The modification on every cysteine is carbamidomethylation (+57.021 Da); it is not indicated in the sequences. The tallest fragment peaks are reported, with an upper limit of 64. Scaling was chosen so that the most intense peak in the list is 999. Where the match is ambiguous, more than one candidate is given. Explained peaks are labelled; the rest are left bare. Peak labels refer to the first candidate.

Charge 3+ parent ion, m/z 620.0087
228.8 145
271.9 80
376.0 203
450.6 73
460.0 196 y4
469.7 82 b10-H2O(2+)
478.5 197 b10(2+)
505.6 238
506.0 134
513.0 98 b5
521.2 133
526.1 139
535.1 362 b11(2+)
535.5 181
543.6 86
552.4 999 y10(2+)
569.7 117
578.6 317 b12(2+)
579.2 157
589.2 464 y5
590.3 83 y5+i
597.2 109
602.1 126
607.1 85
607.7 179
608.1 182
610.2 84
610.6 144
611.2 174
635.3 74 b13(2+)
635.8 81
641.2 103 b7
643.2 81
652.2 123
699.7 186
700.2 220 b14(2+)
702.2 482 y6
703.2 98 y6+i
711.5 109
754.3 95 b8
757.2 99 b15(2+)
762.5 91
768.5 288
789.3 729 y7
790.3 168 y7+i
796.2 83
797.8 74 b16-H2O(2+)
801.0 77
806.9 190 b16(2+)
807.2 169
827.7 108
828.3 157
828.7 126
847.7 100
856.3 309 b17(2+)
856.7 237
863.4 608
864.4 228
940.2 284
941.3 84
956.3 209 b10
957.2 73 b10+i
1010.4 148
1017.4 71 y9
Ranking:
1) KLAAEAGLSDLSLEDVVK, probability 0.99
Calculated mass: 1857.0095 Da
Mass error: -2.8 ppm
Share of listed intensity explained: 49%
Cleavages seen: 12 of 17
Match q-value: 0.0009
Order not fixed by the main ion series: K1-E5, A6-G7

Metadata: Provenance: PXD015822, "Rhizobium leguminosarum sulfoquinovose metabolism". The biological material was derived from Rhizobium cf. leguminosarum. The study examines how Rhizobium leguminosarum metabolises sulfoquinovose by comparing whole-cell proteomes of cultures grown with and without sulfoquinovose. Five biological replicates per growth condition were analysed by label-free quantification. Recorded for this sample: material: whole cell lysate; treatment: sulfoquinovose. Enzymatic digestion was performed using trypsin. Acquisition details: instrument LTQ Orbitrap Elite, fragmentation CID. Low-resolution MS/MS; allow 0.5 m/z on fragment masses.